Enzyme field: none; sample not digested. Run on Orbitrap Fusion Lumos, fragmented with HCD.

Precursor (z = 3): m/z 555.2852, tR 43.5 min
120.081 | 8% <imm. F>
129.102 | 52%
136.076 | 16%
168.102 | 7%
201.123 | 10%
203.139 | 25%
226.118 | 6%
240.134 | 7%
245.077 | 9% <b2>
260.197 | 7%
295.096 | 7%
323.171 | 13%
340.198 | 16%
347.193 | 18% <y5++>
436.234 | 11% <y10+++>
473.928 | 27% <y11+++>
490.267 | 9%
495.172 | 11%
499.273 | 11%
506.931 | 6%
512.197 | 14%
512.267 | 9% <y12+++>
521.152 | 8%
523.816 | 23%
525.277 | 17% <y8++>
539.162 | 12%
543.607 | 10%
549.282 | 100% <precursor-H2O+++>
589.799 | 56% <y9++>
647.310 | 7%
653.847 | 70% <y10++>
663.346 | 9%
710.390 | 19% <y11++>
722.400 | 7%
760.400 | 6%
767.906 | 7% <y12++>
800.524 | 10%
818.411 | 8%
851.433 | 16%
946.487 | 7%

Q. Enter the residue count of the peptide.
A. A total of 13 residues.

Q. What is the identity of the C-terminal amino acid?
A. Q, that is, glutamine.

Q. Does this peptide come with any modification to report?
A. No.

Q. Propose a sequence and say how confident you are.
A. EDIKENLESRRFQ, 99%